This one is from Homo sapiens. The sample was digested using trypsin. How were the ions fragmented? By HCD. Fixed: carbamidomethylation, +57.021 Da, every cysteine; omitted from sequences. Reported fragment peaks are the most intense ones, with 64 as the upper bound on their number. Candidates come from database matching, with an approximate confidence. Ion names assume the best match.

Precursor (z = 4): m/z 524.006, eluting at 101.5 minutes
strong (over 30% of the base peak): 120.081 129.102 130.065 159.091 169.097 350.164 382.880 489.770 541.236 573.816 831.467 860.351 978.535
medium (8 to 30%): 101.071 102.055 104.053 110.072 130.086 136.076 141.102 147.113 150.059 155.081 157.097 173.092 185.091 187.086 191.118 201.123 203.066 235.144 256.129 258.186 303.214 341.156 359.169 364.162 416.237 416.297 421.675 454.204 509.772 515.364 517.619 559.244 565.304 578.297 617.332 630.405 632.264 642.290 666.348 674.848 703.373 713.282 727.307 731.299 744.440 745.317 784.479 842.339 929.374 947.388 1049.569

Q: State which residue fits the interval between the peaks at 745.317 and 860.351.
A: Gap of 115.034 observed, consistent with residue mass 115.027 for aspartate (D).

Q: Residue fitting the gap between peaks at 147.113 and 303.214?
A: gap=156.101; residue=arginine (R); residue mass=156.101

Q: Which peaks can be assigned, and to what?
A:
* 573.82 = y10(2+)
* 120.08 = immonium F
* 159.09 = immonium W
* 831.47 = y7
* 860.35 = b7
* 382.88 = y10(3+)
* 978.54 = y8
* 169.10 = int(PA)
* 541.24 = b5-18
* 489.77 = y8(2+)
* 129.10 = y1-18
* 359.17 = int(RN[Deamidated]S)
* 416.30 = y3
* 141.10 = int(PA-28)
* 1049.57 = y9
* 147.11 = y1
* 842.34 = b7-18
* 617.33 = y11(2+)
* 515.36 = y4
* 744.44 = y6
* 130.09 = y1-17
* 559.24 = b5
* 947.39 = b8
* 102.06 = a1
* 727.31 = b6-18
* 364.16 = b6-18(2+)
* 303.21 = y2
* 157.10 = int(SP-28)
* 929.37 = b8-18
* 256.13 = int(SPA)
* 416.24 = y7(2+)
* 674.85 = y12(2+)
* 203.07 = int(N[Deamidated]S)
* 565.30 = y10-17(2+)
* 454.20 = b4-18
* 185.09 = int(SP)
* 745.32 = b6
* 632.26 = int(PAFSND)
* 341.16 = int(RN[Deamidated]S-18)
* 421.68 = b7-18(2+)
* 173.09 = a2
* 258.19 = y4(2+)

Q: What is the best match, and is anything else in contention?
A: {"EARN[Deamidated]SWDSPAFSNDVIRK": "95%"}

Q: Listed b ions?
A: b5, b6, b7 and b8.

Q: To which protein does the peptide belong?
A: IQ motif and SEC7 domain-containing protein 1 (IQSEC1, Q6DN90), residues 508 to 525.

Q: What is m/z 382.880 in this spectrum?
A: m/z: 382.880 | Ion: y10(3+) | Description: the last 10 residues (PAFSNDVIRK), charge 3+

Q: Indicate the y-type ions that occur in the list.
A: y1, y2, y3, y4, y6, y7, y8, y9, y10, y11 and y12.